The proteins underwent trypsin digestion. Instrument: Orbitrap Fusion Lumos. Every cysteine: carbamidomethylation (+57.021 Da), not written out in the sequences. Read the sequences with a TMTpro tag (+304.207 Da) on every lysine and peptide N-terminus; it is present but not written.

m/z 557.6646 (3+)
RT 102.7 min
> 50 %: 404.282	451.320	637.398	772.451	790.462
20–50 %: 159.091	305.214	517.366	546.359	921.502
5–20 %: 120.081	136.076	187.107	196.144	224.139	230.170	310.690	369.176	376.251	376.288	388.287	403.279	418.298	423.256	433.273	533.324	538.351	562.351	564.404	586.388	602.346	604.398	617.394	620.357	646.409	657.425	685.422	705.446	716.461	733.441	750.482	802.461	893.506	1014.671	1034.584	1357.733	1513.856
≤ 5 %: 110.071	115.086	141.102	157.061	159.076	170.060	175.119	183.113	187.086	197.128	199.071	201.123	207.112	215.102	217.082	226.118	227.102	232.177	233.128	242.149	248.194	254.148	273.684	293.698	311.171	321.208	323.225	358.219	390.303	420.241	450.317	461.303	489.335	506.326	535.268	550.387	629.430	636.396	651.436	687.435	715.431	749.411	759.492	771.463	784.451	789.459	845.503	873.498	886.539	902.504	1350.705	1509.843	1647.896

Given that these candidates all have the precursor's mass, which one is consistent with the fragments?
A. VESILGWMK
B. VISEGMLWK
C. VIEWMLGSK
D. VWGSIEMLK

It is B, VISEGMLWK.

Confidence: high, 99%
Peaks accounted for: 451.320 [y1] | 404.282 [b1] | 790.462 [b5] | 772.451 [b5-H2O] | 637.398 [y2] | 921.502 [b6] | 517.366 [b2] | 159.091 [imm. W] | 305.214 [tag ion] | 376.288 [a1] | 310.690 [y2-NH3^2] | 733.441 [b4] | 604.398 [b3] | 893.506 [a6] | 750.482 [y3] | 586.388 [b3-H2O] | 705.446 [a4] | 1034.584 [b7] | 715.431 [b4-H2O] | 199.071 [internal-SE-H2O] | 217.082 [internal-SE] | 183.113 [internal-IS-H2O] | 201.123 [internal-IS]